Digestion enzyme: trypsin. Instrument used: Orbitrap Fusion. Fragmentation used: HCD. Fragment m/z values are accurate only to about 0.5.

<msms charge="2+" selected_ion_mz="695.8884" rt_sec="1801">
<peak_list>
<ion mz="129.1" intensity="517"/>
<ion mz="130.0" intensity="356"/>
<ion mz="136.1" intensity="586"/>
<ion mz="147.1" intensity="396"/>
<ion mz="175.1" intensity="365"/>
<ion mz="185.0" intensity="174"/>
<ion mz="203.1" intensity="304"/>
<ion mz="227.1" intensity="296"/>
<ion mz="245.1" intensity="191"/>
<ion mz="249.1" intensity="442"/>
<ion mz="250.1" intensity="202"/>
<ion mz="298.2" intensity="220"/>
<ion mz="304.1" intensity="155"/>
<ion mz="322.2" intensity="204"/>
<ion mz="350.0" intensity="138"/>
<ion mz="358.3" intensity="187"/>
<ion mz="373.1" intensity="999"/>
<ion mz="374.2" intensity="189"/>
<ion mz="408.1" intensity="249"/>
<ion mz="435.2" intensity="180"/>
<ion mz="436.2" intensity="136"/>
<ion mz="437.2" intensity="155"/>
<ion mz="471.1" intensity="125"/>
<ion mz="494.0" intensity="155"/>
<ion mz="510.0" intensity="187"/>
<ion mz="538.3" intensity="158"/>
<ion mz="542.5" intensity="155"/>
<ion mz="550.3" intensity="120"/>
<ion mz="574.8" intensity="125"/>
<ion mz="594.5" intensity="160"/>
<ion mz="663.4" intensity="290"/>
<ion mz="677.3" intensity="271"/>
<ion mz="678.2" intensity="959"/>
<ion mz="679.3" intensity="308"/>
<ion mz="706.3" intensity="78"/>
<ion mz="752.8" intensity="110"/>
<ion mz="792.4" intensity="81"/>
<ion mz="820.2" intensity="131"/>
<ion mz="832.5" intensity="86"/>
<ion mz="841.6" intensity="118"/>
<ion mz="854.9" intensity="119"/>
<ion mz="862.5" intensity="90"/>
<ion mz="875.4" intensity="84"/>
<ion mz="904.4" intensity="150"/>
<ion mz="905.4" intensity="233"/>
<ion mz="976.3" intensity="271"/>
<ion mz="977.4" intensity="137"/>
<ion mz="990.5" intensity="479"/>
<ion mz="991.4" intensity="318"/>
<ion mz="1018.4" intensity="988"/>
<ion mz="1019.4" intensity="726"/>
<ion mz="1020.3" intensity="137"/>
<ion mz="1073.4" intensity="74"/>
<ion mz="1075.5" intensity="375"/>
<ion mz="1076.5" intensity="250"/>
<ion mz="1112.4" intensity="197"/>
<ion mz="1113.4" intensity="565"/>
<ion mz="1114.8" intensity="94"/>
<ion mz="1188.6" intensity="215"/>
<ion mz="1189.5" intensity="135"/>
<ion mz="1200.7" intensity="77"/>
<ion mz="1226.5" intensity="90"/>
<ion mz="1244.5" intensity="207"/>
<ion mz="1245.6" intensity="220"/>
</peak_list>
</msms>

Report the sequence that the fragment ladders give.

The precursor at m/z 695.8884 with charge 2+ has a neutral mass of 1389.762 Da.

From the C-terminus, the y series, with water plus one proton (19.018) as its origin:
y1 147.1: +128.1 = K/Q
y3 373.1: +226.0 = a gap (could be E + P, or L/I + L/I, in either order)
y(n) 706.3: +333.2 = a gap (could be F + W, or M(+15.99) + W, in either order)
y(n) 862.5: +156.2 = R
y(n) 976.3: +113.8 = N
y(n) 1075.5: +99.2 = V
y(n) 1188.6: +113.1 = L/I
Taking the last y ion from MH+ leaves 202.2 = a gap (could be A + M, or C + V, or D + S, or T + T, in either order)

b series read N-terminus first; origin at a proton (1.007):
b2 203.1: +202.1 = a gap (could be A + M, or C + V, or D + S, or T + T, in either order)
b(n) 905.4: +702.3 = an unread stretch
b(n) 1018.4: +113.0 = L/I
b(n) 1244.5: +226.1 = a gap (could be E + P, or L/I + L/I, in either order)
What remains between the final b ion and the whole peptide (MH+, less water)? 128.3 = K/Q

From b 905.4, y 706.3 and the neutral mass: 219.9 = a gap (could be G + Y, in either order)

The steps fix <gap 202.1>LVNR<gap 219.9>L<gap 226.1>(K/Q), where a mass stands for residues that they leave open. Any L could be I.

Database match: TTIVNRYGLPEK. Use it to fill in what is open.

The gap of 202.1 is TT, calculated 202.095.
The gap of 219.9 is YG, calculated 220.085.
The gap of 226.1 is PE, calculated 226.095.
Total: 1389.762 Da calculated, 1389.762 Da from the precursor.

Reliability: 0.99
What each peak is: y1-H2O 129.1; imm(Y) 136.1; y1 147.1; a2 175.1; b2-H2O 185.0; b2 203.1; b3-H2O 298.2; y3 373.1; y3 isotope 374.2; y9²⁺ 538.3; y6 706.3; y7 862.5; b8 905.4; y8 976.3; y8 isotope 977.4; b9 1018.4; b9 isotope 1019.4; y9 1075.5; y9 isotope 1076.5; y10 1188.6; y10 isotope 1189.5; b11-H2O 1226.5; b11 1244.5